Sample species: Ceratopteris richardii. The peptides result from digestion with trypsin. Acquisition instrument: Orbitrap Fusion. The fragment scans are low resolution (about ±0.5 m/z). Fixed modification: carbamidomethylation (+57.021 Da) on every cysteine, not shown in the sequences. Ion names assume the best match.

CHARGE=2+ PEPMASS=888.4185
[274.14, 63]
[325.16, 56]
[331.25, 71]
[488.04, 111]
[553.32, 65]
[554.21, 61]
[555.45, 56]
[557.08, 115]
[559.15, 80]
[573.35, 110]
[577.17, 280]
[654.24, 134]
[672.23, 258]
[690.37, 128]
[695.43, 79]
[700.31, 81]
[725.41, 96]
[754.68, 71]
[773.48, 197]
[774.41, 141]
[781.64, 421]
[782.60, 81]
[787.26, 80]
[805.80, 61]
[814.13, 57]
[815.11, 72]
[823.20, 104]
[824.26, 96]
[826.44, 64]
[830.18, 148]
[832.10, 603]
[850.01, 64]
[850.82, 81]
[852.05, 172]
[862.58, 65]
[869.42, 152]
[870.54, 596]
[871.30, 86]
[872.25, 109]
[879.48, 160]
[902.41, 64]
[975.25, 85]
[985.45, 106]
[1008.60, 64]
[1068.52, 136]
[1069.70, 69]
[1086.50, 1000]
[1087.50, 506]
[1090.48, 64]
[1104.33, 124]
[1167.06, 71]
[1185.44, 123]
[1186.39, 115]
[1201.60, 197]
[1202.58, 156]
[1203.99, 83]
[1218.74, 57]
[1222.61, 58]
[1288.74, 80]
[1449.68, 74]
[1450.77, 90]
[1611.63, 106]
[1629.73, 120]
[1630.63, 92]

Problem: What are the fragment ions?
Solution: 331.25: y3, 573.35: y5, 773.48: y7, 902.41: y8, 1086.50: y10, 1201.60: y11, 1288.74: y12, 695.43: y13 2+, 781.64: y15 2+, 832.10: y16 2+, 488.04: b5, 690.37: b7, 787.26: b8, 1104.33: b11, 1629.73: b16, 1068.52: y10-H2O, 557.08: b6-H2O, 985.45: b10-H2O, 1185.44: b12-H2O, 1611.63: b16-H2O, 672.23: b7-H2O or y6, 879.48: parent-H2O 2+, 1069.70: y10-H2O isotope, 1087.50: y10 isotope, 1186.39: b12-H2O isotope, 1202.58: y11 isotope, 1630.63: b16 isotope

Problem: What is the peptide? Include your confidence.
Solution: [Acetyl]-ATGDTSDPSETVQNALK
P(correct): 0.99

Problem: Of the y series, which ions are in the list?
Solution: y3, y5, y7, y8, y10, y11, y12, y13, y15 and y16.